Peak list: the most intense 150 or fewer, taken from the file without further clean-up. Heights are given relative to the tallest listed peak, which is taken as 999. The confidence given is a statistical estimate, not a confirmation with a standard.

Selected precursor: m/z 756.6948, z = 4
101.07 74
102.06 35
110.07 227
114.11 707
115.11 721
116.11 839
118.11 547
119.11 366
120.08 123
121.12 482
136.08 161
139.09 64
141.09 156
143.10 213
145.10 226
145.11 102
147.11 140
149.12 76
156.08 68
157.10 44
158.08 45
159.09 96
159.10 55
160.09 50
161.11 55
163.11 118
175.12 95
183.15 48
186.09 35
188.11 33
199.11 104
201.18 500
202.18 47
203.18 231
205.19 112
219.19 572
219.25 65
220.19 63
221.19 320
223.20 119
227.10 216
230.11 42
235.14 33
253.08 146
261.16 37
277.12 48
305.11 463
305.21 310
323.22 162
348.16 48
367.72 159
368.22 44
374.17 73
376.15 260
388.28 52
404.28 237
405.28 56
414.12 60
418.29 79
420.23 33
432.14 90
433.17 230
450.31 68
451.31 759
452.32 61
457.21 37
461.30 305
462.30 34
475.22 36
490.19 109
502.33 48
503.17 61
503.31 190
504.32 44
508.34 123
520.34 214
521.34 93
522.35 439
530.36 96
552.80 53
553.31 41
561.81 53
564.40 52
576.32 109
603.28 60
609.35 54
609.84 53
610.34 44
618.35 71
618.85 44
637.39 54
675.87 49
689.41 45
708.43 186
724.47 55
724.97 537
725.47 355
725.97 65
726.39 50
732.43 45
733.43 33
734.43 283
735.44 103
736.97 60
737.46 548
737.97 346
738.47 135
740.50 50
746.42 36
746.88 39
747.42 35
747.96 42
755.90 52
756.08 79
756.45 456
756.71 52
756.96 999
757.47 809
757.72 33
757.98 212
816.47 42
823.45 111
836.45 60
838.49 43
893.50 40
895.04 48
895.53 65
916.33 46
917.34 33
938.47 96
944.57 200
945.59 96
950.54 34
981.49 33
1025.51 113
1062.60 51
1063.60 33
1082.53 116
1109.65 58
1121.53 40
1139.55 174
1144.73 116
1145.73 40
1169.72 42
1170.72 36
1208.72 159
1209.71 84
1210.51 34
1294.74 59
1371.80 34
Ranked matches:
1) SK[+304.2054]PEFTQLLSDPK[+304.2054]PLPEGK[+304.2054] - 99%
PTMs: an iTRAQ 8-plex tag on K2, an iTRAQ 8-plex tag on K13 and an iTRAQ 8-plex tag on K19; Formula: C117[13C]21H227N32[15N]3O39; Calculated mass: 3022.7471 Da; Precursor error: +1.0 ppm; Bond coverage: 10 of 18; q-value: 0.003; Neutral mass: 3022.750 Da; Order taken from the database: S1-K2, P3-F5, T6-Q7, S10-D11, P12-K13, P14-L15, P16-E17
Peak assignments:
101.07: imm. Q
102.06: imm. E
114.11: reporter ion
115.11: reporter ion
116.11: reporter ion
118.11: reporter ion
119.11: reporter ion
121.12: reporter ion
367.72: y4++
368.22: y4++ isotope
374.17: internal PEF
451.31: y1+
452.32: y1+ isotope
475.22: internal PEFT
502.33: b2-H2O+
503.31: b2-NH3+
508.34: y2+
520.34: b2+
521.34: b2+ isotope
552.80: b7-H2O++
553.31: b7-H2O++ isotope
561.81: b7++
603.28: internal PEFTQ
609.35: b8-H2O++
618.35: b8++
618.85: b8++ isotope
734.43: y4+
735.44: y4+ isotope
737.46: y8++
737.97: y8++ isotope
738.47: y8++ 2nd isotope
838.49: y10++
893.50: b5+
895.04: y11++
895.53: y11++ isotope
944.57: y6+

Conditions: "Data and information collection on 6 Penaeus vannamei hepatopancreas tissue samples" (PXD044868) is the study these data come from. Sample source (organism): Penaeus vannamei. Sample conditions: material: hepatopancreas; treatment: white spot syndrome virus infection; time: 12 h post infection. The digestion used trypsin. Instrument of acquisition: Q Exactive HF.